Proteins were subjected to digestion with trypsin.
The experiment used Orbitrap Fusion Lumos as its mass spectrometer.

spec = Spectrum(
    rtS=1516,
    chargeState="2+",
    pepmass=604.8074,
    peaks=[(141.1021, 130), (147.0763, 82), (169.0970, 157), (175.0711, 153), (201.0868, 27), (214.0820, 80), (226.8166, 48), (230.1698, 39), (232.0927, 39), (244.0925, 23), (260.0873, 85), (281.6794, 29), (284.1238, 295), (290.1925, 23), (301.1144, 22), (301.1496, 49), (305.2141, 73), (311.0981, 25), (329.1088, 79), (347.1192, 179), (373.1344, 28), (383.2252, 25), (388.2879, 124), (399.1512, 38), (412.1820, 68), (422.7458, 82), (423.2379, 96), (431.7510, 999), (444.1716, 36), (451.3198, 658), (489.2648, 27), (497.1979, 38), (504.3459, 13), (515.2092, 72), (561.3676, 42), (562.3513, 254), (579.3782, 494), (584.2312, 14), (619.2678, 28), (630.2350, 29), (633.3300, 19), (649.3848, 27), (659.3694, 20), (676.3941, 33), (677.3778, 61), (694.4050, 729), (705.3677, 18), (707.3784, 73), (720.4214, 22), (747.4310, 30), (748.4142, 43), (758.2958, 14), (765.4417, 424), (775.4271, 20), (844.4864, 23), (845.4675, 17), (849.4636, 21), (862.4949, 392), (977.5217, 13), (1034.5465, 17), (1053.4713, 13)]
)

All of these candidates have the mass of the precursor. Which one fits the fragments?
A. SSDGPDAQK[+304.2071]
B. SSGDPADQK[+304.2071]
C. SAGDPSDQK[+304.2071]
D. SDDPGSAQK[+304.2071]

Answer: B
For the b and y ions, the match counts are 12 for A, 17 for B, 6 for C and 4 for D.

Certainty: confident, 99%
Interpreted peaks: 451.3198 y1; 579.3782 y2; 694.4050 y3; 765.4417 y4; 383.2252 y4++; 862.4949 y5; 431.7510 y5++; 977.5217 y6; 489.2648 y6++; 1034.5465 y7; 175.0711 b2; 232.0927 b3; 347.1192 b4; 444.1716 b5; 515.2092 b6; 630.2350 b7; 758.2958 b8; 561.3676 y2-H2O; 562.3513 y2-NH3; 676.3941 y3-H2O; 677.3778 y3-NH3; 747.4310 y4-H2O; 748.4142 y4-NH3; 844.4864 y5-H2O; 845.4675 y5-NH3; 422.7458 y5-H2O++; 423.2379 y5-NH3++; 214.0820 b3-H2O; 329.1088 b4-H2O; 497.1979 b6-H2O; 147.0763 a2; 141.1021 PA-CO internal; 169.0970 PA internal; 244.0925 DQ internal; 260.0873 SGD internal; 284.1238 DPA internal; 399.1512 DPAD internal; 412.1820 PADQ internal; 305.2141 whole tag